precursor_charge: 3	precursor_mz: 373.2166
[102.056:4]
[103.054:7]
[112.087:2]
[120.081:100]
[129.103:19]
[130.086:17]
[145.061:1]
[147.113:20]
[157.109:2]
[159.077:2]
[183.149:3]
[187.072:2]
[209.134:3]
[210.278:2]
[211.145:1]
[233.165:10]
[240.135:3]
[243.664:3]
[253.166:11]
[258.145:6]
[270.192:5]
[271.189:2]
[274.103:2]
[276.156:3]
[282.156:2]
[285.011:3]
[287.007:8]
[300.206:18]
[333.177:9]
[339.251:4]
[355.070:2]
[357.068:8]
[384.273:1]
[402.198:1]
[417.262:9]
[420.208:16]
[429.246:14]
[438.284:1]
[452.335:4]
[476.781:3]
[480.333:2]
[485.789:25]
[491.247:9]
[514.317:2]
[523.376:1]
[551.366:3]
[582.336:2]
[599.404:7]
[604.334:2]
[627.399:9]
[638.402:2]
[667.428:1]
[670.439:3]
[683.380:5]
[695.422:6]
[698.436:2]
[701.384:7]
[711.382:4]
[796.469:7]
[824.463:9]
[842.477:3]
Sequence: FLRPLASGEK
Confidence in the match: 0.99
PTMs: none; Monoisotopic mass: 1116.6291 Da; Matched intensity: 73%; Bonds covered: 9 of 9; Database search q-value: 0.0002; Organism: Clostridioides difficile; Order not shown by the fragments: none
Annotation:
120.081,immonium F
485.789,y9²⁺
147.113,y1
129.103,y1-H2O
130.086,y1-NH3
420.208,y4
429.246,y8²⁺
233.165,a2
627.399,b5
417.262,b3
491.247,y5
333.177,y3
599.404,a5
701.384,y7
258.145,y2-H2O
270.192,internal-LR
683.380,y7-H2O
102.056,immonium E
209.134,b3²⁺
183.149,internal-PL-CO
476.781,y9-H2O²⁺
276.156,y2
670.439,a6
698.436,b6
187.072,internal-GE
604.334,y6
480.333,internal-LRPL
112.087,immonium R-NH3
159.077,internal-AS
514.317,b4
274.103,internal-SGE
145.061,internal-SG
438.284,internal-RPLA
211.145,internal-PL
402.198,y4-H2O

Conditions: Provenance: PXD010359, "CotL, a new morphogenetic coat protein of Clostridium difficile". Organism(s): Clostridioides difficile 630. Recorded for this sample: strain: 630; material: spores; extract: total spore proteins, urea 8 M. Protein cleavage by trypsin. Fragmentation: HCD; instrument: Q Exactive HF.